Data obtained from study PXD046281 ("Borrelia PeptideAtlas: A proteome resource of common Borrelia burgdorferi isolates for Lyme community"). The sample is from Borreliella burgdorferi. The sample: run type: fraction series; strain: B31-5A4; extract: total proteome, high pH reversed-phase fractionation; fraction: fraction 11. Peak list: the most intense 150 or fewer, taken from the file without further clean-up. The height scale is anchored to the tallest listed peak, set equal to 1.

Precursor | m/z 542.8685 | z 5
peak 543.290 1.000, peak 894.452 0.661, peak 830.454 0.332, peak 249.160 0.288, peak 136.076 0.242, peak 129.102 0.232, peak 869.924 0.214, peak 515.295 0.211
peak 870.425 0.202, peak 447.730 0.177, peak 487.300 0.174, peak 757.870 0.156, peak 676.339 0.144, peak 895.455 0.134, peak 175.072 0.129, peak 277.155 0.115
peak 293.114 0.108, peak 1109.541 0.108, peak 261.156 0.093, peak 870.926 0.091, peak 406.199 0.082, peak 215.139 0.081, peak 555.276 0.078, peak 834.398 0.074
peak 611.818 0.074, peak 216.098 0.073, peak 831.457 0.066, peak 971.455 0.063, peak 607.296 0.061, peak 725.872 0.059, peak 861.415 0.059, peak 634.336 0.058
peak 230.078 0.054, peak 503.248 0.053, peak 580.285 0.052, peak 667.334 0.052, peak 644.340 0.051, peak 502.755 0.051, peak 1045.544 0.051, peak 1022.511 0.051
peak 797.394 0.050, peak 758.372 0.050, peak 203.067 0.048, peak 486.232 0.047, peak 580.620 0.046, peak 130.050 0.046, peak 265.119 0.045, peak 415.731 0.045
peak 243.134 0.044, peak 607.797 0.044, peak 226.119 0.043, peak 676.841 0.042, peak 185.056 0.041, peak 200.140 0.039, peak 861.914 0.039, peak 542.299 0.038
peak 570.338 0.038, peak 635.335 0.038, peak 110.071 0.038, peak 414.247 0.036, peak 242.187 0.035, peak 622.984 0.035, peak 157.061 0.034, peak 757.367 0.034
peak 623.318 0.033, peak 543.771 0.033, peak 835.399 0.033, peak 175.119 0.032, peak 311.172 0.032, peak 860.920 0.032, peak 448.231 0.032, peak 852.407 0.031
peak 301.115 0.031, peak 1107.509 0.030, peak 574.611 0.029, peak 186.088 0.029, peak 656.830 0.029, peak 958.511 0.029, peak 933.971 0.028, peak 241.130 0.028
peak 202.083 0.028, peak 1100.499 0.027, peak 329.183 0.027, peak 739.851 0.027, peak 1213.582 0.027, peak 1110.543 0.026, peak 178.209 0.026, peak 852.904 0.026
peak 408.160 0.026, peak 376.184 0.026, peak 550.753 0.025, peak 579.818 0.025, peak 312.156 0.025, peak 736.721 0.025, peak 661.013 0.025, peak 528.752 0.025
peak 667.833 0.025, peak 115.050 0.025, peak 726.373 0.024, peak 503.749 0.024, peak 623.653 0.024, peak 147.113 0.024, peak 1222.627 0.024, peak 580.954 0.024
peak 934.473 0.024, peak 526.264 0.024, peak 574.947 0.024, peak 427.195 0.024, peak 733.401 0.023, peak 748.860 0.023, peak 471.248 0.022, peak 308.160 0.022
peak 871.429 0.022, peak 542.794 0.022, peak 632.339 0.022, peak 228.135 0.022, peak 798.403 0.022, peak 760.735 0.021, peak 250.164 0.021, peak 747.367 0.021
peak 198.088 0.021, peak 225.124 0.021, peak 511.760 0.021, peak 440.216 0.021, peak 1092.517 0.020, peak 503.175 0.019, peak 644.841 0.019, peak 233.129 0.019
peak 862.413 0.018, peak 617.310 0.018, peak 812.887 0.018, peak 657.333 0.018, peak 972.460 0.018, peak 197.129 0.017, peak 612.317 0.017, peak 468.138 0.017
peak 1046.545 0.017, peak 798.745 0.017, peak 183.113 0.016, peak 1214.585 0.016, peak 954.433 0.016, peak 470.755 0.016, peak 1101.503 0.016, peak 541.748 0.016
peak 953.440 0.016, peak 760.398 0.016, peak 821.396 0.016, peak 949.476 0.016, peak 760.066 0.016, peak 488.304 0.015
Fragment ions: 147.11 y1 +K, 261.16 y2 +N, 376.18 y3 +D, 632.34 y5 +QK, 747.37 y6 +D, 834.40 y7 +S, 1100.50 y9 +EH, 550.75 y9++, 1213.58 y10 +L, 607.30 y10++, 656.83 y11++ +V, 757.37 y13++ +SN, 821.40 y14++ +Q, 580.29 y15+++ +P, 933.97 y16++ +K, 622.98 y16+++, 760.07 y20+++, 203.07 b2 +DS, 503.18 b5 +N(deam)NA, 129.10 y1-H2O, 308.16 y5-NH3++, 812.89 y14-NH3++, 185.06 b2-H2O, 861.42 b16-NH3++, 175.07 a2, 301.12 int N(deam)NA, 427.20 int PQSN, 486.23 int QKDN, 526.26 int PQSNV, 110.07 imm H, 580.62 y15+++ isotope, 580.95 y15+++ 2nd isotope, 607.80 y10++ isotope, 623.32 y16+++ isotope, 623.65 y16+++ 2nd isotope, 657.33 y11++ isotope, 757.87 y13++ isotope, 758.37 y13++ 2nd isotope, 760.40 y20+++ isotope, 760.74 y20+++ 2nd isotope, 835.40 y7 isotope, 861.91 b16-NH3++ isotope, 862.41 b16-NH3++ 2nd isotope, 934.47 y16++ isotope, 1101.50 y9 isotope, 1214.59 y10 isotope
Top candidate: DSN(deam)NANILKPQSNVLEHSDQKDNK selected as M+1
Est. probability: 0.90
Close rivals: none found
Modified residues: deamidation on N3 | Formula: C111H181N35O44 | Measured neutral mass: 2709.306 Da (M+1 peak) | Order not shown by the fragments: D1-S2, N3-N4, N6-L8, S12-N13, E16-H17, Q20-K21